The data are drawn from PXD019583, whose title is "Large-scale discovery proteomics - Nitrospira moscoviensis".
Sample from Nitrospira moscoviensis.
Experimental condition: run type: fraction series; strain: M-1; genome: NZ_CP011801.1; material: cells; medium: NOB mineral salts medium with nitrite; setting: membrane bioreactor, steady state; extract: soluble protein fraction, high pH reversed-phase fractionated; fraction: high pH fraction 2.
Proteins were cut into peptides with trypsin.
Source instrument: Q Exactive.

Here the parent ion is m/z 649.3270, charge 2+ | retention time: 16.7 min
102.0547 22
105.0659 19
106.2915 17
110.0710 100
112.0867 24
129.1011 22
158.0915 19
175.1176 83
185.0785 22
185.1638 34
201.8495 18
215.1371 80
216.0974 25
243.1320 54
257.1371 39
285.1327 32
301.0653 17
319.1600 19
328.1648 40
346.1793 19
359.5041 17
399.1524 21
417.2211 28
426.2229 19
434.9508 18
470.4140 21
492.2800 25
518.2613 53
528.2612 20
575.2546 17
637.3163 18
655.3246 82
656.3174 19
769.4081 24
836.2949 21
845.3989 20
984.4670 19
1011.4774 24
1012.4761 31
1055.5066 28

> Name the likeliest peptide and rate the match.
{"IEADTIHTAGNR": "99%"}

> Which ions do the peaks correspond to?
  175.1176 y1 +R
  346.1793 y3 +GN
  417.2211 y4 +A
  518.2613 y5 +T
  655.3246 y6 +H
  328.1648 y6++
  984.4670 y9 +DTI
  1055.5066 y10 +A
  528.2612 y10++
  243.1320 b2 +IE
  158.0915 y1-NH3
  637.3163 y6-H2O
  319.1600 y6-H2O++
  426.2229 y8-H2O++
  215.1371 a2
  102.0547 Imm-E
  110.0710 Imm-H
  112.0867 Imm-R-NH3

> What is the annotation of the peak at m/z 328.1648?
Assignment for m/z 328.1648: y6++, i.e. the last 6 residues (HTAGNR), charge 2+.

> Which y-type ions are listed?
y1, y3, y4, y5, y6, y9 and y10.

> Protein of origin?
Putative Steroid Delta-isomerase (NITMOv2_2424, A0A0K2GE06), residues 68 to 79.